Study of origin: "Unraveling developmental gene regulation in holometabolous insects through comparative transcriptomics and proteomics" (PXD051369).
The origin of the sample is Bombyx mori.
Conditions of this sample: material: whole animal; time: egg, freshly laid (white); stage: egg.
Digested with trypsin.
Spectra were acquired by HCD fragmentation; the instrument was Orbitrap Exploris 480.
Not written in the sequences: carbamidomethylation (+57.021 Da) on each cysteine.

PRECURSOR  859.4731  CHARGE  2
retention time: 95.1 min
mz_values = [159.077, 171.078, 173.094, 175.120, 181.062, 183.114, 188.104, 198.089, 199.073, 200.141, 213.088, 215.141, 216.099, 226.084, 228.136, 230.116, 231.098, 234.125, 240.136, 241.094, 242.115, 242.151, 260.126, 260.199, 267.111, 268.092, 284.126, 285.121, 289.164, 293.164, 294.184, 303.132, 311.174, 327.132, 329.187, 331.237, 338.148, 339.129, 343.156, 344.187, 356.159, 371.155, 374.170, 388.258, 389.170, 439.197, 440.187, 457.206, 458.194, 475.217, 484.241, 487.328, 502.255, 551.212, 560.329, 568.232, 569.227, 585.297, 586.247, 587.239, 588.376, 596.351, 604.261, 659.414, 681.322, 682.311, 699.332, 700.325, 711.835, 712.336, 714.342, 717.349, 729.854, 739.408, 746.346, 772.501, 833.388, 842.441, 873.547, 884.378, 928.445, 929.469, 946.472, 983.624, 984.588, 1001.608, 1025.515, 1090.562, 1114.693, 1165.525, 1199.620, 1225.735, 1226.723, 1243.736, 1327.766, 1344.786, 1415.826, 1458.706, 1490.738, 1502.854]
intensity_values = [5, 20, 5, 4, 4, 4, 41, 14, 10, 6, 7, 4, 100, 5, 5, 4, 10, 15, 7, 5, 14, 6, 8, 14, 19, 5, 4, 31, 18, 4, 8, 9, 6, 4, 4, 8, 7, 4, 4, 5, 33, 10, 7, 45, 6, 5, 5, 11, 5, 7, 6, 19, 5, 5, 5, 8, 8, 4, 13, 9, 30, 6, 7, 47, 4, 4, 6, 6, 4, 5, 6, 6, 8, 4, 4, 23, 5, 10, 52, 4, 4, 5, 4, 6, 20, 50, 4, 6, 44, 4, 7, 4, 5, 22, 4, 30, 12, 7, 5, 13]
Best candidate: NTSATELQTIATVGALK [99%]
PTMs: none | Calculated mass: 1716.9258 Da | Precursor mass error: +3.4 ppm | Explained intensity: 72% | Bonds covered: 14 of 16 | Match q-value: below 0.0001 | From protein: Putative acetyl transferase (Bmat1, C6L8Q2) | Species: Bombyx mori | Precursor neutral mass: 1716.932 Da | Order not shown by the fragments: N1-T2, L16-K17
Peak assignments: 159.077 = internal SA, 173.094 = internal AT, 188.104 = a(2), 198.089 = b(2)-H2O, 199.073 = b(2)-NH3, 213.088 = internal TE-H2O, 215.141 = internal TI, 216.099 = b(2), 228.136 = internal VGA, 230.116 = internal QT, 231.098 = internal TE, 242.115 = internal TSA-H2O, 242.151 = internal LQ, 260.126 = internal TSA, 260.199 = y(2), 285.121 = b(3)-H2O, 303.132 = b(3), 329.187 = internal ATVG, 331.237 = y(3), 344.187 = internal TEL, 356.159 = b(4)-H2O, 374.170 = b(4), 388.258 = y(4), 389.170 = internal SATE, 457.206 = b(5)-H2O, 458.194 = b(5)-NH3, 475.217 = b(5), 487.328 = y(5), 586.247 = b(6)-H2O, 587.239 = b(6)-NH3, 588.376 = y(6), 604.261 = b(6), 659.414 = y(7), 699.332 = b(7)-H2O, 700.325 = b(7)-NH3, 717.349 = b(7), 772.501 = y(8), 873.547 = y(9), 928.445 = b(9)-H2O, 984.588 = y(10)-NH3, 1001.608 = y(10), 1114.693 = y(11), 1225.735 = y(12)-H2O, 1243.736 = y(12), 1327.766 = y(13)-NH3, 1344.786 = y(13), 1415.826 = y(14), 1502.854 = y(15)